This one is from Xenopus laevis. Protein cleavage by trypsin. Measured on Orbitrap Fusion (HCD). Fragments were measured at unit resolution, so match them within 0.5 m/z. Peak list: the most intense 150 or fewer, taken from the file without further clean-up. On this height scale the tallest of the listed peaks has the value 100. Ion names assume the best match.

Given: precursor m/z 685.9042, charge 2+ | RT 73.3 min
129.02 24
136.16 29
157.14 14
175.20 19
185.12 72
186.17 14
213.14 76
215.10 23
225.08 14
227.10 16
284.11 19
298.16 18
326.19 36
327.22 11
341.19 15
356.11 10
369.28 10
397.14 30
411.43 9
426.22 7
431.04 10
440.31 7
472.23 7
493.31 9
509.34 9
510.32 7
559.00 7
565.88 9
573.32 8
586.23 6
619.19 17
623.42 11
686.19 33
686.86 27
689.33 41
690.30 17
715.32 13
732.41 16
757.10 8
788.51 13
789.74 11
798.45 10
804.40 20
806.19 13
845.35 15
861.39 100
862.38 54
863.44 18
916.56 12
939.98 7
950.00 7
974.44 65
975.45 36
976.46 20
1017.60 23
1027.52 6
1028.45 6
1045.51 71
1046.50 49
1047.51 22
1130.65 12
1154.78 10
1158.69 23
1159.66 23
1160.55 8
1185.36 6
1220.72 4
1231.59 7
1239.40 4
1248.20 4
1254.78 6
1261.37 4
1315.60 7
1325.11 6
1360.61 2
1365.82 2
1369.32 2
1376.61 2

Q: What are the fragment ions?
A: y1 +R 175.20 | y6 689.33 | y7 +D 804.40 | y8 +G 861.39 | y9 +L 974.44 | y10 +A 1045.51 | y11 +I 1158.69 | b2 +VL 213.14 | b3 +I 326.19 | b4 +A 397.14 | b5 +L 510.32 | y1-18 157.14 | y4-17 472.23 | y10-18 1027.52 | y12-17 1254.78 | b5-17 493.31 | a2 185.12 | a3 298.16 | a4 369.28 | y6 isotope 690.30 | y8 isotope 862.38 | y9 isotope 975.45 | y10 isotope 1046.50

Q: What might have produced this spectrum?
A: VLIALGDSINSLR
Chance of being right: 0.99

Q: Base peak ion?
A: Identity of m/z 861.39: y8 - the last 8 residues (GDSINSLR), charge 1+.

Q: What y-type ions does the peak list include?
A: y1, y6, y7, y8, y9, y10 and y11.

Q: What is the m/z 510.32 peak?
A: The m/z 510.32 peak is b5, meaning the first 5 residues (VLIAL), charge 1+.